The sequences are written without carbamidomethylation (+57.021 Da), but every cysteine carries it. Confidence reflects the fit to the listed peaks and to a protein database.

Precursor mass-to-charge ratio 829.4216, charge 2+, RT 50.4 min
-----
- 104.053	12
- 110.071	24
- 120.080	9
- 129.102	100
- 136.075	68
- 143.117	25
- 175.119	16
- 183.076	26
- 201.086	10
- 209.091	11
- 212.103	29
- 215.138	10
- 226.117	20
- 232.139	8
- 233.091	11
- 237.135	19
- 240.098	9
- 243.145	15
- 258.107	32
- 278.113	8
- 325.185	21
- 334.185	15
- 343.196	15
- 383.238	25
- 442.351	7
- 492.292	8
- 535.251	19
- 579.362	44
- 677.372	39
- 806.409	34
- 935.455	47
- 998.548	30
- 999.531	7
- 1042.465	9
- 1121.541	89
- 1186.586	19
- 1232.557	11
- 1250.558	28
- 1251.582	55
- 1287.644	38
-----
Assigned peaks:
y3 +HVK	383.238
y5 +PV	579.362
y10	998.548
y12 +GM	1186.586
y13 +T	1287.644
b2 +EA	201.086
b3 +G	258.107
y1-18	129.102
b2-18	183.076
b3-18	240.098
int(PVH)	334.185
int(AGIT)	343.196
Imm-M	104.053
Imm-H	110.071
Imm-F	120.080
Peptide candidates:
1. EAGITGMGGASFPVHVK (confidence 0.90)
Modified residues: none
Formula: C73H116N20O22S
Calculated mass: 1656.8294 Da
Bonds covered: 7 of 16
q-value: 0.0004
Protein: Ion-translocating oxidoreductase complex subunit C (rnfC, A0AA87NSQ2)
Probable co-eluting peptide: YNKEWEEANFLGR/2 at m/z 828.39, with y1 175.119, y2 232.139, b2 278.113, y4 492.292, b4 535.251, y6 677.372, y7 806.409, y8 935.455

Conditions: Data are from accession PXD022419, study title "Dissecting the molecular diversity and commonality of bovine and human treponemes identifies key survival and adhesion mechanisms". Recorded for this sample: material: cell pellet. Digestion was done with trypsin. MS instrument: Q Exactive.